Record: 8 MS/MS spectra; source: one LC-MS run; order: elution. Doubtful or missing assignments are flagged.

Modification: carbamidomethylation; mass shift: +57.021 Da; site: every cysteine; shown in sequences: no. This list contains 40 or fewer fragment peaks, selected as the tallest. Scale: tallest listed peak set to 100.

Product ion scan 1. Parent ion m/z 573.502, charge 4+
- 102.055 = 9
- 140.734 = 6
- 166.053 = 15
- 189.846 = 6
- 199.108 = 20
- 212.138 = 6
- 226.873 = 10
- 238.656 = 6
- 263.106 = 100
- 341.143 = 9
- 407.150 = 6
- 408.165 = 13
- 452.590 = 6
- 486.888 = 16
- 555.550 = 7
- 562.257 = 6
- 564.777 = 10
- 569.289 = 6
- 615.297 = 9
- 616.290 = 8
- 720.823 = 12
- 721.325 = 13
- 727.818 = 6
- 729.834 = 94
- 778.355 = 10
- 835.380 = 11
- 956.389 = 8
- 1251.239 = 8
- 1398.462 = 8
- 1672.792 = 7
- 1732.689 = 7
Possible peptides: {"SQDNRKKEQDGGDPNEETPM(+15.99)": "90%"}
Explained intensity: 71%; Order not fixed by the main ion series: S1-N4, R5-D10, G11-D13, E16-T18
Labelled peaks:
102.055,imm(E)
166.053,y1
199.108,y2-CH4SO
263.106,y2
341.143,internal PNE
486.888,b13 3+
615.297,b10 2+
616.290,y16 3+
720.823,b13-H2O 2+
721.325,b13-NH3 2+
729.834,b13 2+
778.355,b14 2+
835.380,b15 2+

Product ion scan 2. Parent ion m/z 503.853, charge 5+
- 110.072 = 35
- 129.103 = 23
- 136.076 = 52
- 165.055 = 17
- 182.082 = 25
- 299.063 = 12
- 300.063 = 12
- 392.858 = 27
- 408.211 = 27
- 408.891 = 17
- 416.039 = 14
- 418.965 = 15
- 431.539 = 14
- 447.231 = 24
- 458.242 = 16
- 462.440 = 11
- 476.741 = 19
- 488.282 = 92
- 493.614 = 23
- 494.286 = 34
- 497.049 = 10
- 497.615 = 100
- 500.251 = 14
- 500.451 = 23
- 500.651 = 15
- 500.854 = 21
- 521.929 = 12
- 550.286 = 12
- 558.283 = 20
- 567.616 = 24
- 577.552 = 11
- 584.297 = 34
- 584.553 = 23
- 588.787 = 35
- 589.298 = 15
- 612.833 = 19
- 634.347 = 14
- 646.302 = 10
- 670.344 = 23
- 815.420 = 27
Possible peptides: {"GGDRGAPKRGSGKDSHHPARTAHY": "60%"}
Labelled peaks:
110.072,imm(H)
136.076,imm(Y)
182.082,y1
392.858,y10 3+
408.211,y7 2+
408.891,b13 3+
447.231,b14 3+
476.741,y8 2+
500.251,precursor-H2O 5+
500.451,precursor-NH3 5+
500.651,precursor-NH3 5+ M+1
500.854,precursor-NH3 5+ M+2
521.929,b16 3+
567.616,b17 3+
588.787,y10 2+
612.833,b13 2+
646.302,y11 2+
670.344,b14 2+
815.420,y7

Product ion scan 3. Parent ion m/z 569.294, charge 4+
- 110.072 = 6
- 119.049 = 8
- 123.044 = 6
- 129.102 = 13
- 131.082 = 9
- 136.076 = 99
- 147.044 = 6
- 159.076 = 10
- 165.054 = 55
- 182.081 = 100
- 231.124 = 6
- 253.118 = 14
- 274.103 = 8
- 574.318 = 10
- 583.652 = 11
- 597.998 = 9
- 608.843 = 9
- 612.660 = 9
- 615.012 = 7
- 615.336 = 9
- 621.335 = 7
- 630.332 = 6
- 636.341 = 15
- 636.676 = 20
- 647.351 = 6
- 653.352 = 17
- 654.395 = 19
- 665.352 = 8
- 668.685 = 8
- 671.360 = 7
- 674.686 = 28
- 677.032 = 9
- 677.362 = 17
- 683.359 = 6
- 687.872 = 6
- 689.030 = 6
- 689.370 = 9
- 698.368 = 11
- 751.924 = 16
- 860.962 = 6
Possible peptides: {"ARVIVDKYRDGTKM(+15.99)VSADAY": "90%"}
Explained intensity: 61%; Order not fixed by the main ion series: A1-D6, K7-D10, G11-T12, M14-V15
Labelled peaks:
131.082,internal GT-CO
136.076,imm(Y)
159.076,internal GT
182.081,y1
253.118,y2
274.103,internal DGT
583.652,b15 3+
608.843,b10 2+
612.660,b16 3+
636.341,b17 3+
636.676,b17 3+ M+1
654.395,b6
674.686,b18 3+
687.872,b12 2+
698.368,b19 3+
751.924,b13 2+

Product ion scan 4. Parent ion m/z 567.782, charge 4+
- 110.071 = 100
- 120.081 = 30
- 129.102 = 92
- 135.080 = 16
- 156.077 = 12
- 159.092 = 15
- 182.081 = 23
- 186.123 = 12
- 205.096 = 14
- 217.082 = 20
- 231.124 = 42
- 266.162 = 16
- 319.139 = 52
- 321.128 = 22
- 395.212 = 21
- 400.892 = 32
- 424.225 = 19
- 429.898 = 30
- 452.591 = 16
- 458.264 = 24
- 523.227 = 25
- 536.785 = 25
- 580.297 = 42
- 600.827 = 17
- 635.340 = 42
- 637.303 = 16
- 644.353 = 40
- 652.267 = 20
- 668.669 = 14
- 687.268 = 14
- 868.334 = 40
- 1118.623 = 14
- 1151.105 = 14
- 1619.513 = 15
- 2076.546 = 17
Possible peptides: {"KHSNIVRLHDSISEEGFHY": "90%"}
Explained intensity: 52%; Order not fixed by the main ion series: K1-H2, S3-D10, S13-E14, G16-F17
Labelled peaks:
110.071,imm(H)
120.081,imm(F)
182.081,y1
205.096,internal GF
217.082,internal SE
266.162,b2
319.139,y2
400.892,b10 3+
429.898,b11 3+
523.227,y4
600.827,b10 2+
635.340,b11-H2O 2+
644.353,b11 2+
652.267,y5
868.334,y7

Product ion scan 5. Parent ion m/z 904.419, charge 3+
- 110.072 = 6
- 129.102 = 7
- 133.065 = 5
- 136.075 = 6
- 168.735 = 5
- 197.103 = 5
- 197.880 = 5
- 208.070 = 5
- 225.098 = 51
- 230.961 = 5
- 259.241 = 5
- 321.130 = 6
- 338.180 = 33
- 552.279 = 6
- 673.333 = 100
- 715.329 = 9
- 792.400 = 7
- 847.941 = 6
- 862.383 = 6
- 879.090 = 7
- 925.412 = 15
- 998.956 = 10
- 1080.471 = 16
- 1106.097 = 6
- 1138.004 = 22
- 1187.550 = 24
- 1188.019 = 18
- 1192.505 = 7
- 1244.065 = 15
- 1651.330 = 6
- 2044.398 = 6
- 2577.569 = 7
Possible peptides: {"SHLVDYFPEYDGPQRDAQAAREF": "90%"}
Explained intensity: 71%; Order not fixed by the main ion series: S1-H2, P8-D11, G12-D16, A17-F23
Labelled peaks:
110.072,imm(H)
136.075,imm(Y)
197.103,a2
225.098,b2
338.180,b3
552.279,b5
673.333,y12 2+
715.329,b6
792.400,y7
925.412,y16 2+
998.956,y17 2+
1138.004,y19 2+
1187.550,y20 2+
1244.065,y21 2+

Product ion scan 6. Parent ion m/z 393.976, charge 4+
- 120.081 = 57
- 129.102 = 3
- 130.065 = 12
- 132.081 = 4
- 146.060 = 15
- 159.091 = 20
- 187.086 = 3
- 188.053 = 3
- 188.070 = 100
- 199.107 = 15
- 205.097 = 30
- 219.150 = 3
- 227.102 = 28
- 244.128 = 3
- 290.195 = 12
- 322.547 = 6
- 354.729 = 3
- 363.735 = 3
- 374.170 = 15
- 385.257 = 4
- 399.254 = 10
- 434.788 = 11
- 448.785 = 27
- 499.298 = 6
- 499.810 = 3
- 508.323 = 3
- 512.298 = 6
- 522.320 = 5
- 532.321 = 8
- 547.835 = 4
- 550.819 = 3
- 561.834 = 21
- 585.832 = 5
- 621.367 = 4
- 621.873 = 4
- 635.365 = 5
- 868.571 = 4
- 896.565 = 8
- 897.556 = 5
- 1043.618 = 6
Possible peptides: {"RVKDKVAVPEFVW": "99%"}
Explained intensity: 44%; Order not fixed by the main ion series: R1-D4, K5-V6, P9-E10
Labelled peaks:
120.081,b2-NH3 2+
159.091,imm(W)
187.086,y1-H2O
205.097,y1
354.729,b6-H2O 2+
363.735,b6 2+
374.170,internal PEF
399.254,b7 2+
448.785,b8 2+
499.298,b4
561.834,b10 2+
635.365,b11 2+
868.571,a8
896.565,b8

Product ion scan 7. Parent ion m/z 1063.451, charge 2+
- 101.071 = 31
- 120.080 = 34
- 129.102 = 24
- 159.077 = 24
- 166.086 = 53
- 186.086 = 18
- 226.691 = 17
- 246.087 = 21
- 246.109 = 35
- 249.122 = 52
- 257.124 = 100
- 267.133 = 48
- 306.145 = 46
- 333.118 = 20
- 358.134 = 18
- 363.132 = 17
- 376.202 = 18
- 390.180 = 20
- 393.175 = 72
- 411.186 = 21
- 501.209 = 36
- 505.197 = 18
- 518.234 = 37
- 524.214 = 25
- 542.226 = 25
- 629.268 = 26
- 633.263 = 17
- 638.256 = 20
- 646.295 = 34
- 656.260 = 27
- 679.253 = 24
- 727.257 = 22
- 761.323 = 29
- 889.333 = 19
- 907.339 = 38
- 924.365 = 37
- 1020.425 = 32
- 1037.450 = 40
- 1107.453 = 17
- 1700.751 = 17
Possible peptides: {"AGQFNQDYLSGM(+15.99)AANMSGTF": "99%"}
Explained intensity: 65%; Order not fixed by the main ion series: A1-Q3, F4-N5, Y8-N15, S17-G18
Labelled peaks:
101.071,a2
120.080,imm(F)
159.077,internal GT
166.086,y1
186.086,internal GQ
246.109,internal SGT
249.122,y2-H2O
257.124,b3
267.133,y2
306.145,y3-H2O
358.134,internal NQD
363.132,internal SGM(+15.99)A
393.175,y4-H2O
411.186,y4
501.209,b5-NH3
518.234,b5
524.214,y5-H2O
542.226,y5
629.268,b6-NH3
638.256,y6-H2O
646.295,b6
761.323,b7

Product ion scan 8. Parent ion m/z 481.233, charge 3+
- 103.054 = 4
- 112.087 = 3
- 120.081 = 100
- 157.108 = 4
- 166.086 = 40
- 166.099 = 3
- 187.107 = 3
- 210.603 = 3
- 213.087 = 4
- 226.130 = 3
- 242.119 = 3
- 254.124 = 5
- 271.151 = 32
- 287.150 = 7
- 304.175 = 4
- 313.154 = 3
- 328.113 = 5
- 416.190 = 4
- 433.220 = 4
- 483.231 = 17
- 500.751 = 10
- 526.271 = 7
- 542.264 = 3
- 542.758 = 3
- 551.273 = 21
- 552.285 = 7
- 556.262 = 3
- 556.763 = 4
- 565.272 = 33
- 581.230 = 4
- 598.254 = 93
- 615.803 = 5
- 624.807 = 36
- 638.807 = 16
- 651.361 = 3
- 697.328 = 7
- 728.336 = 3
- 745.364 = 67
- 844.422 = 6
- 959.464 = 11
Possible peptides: {"RNPDDVFREFF": "99%"}
Explained intensity: 80%; Order not fixed by the main ion series: R1-N2, P3-D4, F7-R8
Labelled peaks:
112.087,imm(R-NH3)
120.081,imm(F)
166.086,y1
213.087,internal PD
242.119,b4 2+
254.124,b2-NH3
271.151,b2
304.175,internal FR
313.154,y2
328.113,internal PDD
433.220,internal FRE
483.231,b4
500.751,b8 2+
556.262,b9-H2O 2+
556.763,b9-NH3 2+
565.272,b9 2+
581.230,b5-NH3
598.254,b5
638.807,b10 2+
697.328,b6
728.336,y5-NH3
745.364,y5
959.464,y7

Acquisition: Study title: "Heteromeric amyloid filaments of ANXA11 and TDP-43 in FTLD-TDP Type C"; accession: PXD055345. The sample analysed here came from Homo sapiens. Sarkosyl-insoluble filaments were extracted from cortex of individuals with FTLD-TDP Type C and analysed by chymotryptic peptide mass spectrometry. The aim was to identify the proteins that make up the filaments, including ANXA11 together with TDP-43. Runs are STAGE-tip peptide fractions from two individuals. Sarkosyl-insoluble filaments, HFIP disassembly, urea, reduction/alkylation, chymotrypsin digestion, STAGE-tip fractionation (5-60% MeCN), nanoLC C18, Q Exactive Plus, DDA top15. Protein digestion was performed with chymotrypsin. Run on Q Exactive Plus, fragmented with HCD.